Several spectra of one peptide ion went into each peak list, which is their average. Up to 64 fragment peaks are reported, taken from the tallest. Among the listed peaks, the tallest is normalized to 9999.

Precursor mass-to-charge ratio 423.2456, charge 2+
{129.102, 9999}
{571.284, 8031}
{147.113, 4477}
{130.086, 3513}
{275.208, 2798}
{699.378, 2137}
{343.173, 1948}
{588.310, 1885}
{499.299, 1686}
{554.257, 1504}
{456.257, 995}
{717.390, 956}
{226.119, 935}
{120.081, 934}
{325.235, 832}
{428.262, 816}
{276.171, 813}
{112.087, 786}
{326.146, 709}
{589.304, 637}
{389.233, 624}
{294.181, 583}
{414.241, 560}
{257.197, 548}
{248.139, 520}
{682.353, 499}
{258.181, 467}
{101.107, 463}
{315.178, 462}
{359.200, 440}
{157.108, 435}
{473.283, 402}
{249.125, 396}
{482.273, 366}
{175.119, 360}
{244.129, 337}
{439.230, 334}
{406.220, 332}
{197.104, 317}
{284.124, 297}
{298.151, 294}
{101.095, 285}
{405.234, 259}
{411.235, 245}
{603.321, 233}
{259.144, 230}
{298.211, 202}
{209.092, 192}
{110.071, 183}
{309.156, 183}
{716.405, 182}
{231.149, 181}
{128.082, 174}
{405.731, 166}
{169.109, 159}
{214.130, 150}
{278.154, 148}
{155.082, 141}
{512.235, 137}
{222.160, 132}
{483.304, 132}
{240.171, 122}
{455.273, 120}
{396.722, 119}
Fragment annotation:
147.113 → y1 +K
275.208 → y2 +K
214.130 → b2 +RG
343.173 → b3 +E
456.257 → b4 +I
571.284 → b5 +D
699.378 → b6 +K
129.102 → y1-H2O
130.086 → y1-NH3
257.197 → y2-H2O
258.181 → y2-NH3
197.104 → b2-NH3
326.146 → b3-NH3
439.230 → b4-NH3
554.257 → b5-NH3
682.353 → b6-NH3
315.178 → a3
428.262 → a4
414.241 → p-H2O 2+
244.129 → internal DK
101.107 → K immonium
112.087 → R-NH3 immonium
Top candidate: RGEIDKK, confident
Mods: none
Calculated mass: 844.4767 Da
Explained intensity: 70%
Bond coverage: 5 of 6
Source protein: Pyruvate dehydrogenase E1 component (aceE, P0AFG8)
Location: 860-866
Protein's organism: Escherichia coli

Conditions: Sample origin: Escherichia coli. The method of fragmentation was HCD.